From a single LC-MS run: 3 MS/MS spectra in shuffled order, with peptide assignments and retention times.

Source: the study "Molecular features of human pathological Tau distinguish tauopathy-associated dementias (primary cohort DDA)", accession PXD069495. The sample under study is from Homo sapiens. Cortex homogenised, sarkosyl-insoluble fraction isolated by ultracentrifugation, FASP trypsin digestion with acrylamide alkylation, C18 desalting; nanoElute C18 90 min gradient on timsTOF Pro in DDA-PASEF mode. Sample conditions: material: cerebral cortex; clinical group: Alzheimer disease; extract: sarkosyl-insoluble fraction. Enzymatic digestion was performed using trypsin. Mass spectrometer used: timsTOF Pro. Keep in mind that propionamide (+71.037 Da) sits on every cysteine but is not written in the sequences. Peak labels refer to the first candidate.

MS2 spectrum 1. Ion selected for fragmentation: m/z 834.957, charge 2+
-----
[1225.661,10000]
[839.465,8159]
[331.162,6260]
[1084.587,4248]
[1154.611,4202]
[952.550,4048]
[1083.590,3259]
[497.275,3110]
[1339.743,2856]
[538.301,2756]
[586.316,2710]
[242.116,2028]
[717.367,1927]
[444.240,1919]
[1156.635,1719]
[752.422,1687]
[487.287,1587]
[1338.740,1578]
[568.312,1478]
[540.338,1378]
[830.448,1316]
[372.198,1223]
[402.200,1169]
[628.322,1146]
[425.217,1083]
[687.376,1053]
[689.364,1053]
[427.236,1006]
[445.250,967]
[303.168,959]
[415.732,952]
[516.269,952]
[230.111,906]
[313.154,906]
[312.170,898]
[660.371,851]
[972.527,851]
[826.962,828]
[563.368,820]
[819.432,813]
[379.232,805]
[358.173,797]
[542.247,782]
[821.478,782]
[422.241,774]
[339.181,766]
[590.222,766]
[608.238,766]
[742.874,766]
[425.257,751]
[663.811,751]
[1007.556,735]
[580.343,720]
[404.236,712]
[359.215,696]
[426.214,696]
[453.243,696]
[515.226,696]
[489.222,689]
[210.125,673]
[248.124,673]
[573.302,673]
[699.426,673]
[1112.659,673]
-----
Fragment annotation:
y3	425.217
y4	538.301
y6	752.422
y7	839.465
y8	952.550
y9	1083.590
y10	1154.611
y11	1225.661
y12	1338.740
b4	331.162
b5	444.240
b7	586.316
b8	717.367
b9	830.448
b3-H2O	242.116
b4-H2O	313.154
b6-H2O	497.275
b7-H2O	568.312
a4	303.168
a8	689.364
y9 M+1	1084.587
Candidates, best first:
1. TTGAIAAMLSTILYSR (almost certain)
tR = 101.2 min

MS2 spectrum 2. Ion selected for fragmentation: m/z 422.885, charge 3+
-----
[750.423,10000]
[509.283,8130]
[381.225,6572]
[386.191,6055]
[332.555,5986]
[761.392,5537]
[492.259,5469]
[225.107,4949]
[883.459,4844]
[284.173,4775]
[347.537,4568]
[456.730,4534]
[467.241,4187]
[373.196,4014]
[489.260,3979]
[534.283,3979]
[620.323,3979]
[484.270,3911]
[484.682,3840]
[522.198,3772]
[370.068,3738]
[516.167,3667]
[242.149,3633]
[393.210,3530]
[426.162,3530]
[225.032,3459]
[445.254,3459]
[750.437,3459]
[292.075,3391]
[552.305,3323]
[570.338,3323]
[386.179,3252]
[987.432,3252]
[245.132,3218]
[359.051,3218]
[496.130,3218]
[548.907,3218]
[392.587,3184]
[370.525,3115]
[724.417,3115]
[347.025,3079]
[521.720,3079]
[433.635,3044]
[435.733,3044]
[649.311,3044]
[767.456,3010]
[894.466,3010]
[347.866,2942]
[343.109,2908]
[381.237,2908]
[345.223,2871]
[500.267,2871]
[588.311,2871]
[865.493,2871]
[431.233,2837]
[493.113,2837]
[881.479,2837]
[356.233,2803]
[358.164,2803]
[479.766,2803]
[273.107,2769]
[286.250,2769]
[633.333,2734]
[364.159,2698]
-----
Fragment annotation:
y2	284.173
y3	381.225
y4	509.283
y6	750.423
y7	881.479
y8++	534.283
b3	386.179
y4-NH3	492.259
y5-NH3	620.323
Candidates, best first:
1. AQWMIQQPHK (almost certain)
tR = 30.6 min

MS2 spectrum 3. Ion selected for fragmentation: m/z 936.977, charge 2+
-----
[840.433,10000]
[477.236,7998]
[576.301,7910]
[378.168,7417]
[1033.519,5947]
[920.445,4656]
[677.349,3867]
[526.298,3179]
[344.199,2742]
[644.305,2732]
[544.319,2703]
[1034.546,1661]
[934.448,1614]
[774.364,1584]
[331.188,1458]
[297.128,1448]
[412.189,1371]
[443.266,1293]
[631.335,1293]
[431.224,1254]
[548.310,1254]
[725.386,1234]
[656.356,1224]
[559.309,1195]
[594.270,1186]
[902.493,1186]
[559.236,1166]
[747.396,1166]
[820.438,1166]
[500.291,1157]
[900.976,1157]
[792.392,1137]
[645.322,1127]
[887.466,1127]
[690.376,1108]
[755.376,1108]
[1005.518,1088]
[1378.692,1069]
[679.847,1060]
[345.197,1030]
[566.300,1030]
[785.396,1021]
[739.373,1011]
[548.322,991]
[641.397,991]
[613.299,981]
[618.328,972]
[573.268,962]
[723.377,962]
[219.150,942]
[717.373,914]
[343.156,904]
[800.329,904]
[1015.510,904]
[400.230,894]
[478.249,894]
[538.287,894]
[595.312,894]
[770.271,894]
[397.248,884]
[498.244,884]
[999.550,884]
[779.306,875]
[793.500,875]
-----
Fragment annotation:
y2	297.128
y5	644.305
y7	840.433
b3	378.168
b4	477.236
b5	576.301
b6	677.349
b7	792.392
b8	920.445
b9	1033.519
y12-H2O	1378.692
b7-H2O	774.364
b9-H2O	1015.510
a5	548.310
PVF internal	344.199
PVFV internal	443.266
Candidates, best first:
1. DVYVVTDQIPVFVTMF (almost certain)
tR = 104.6 min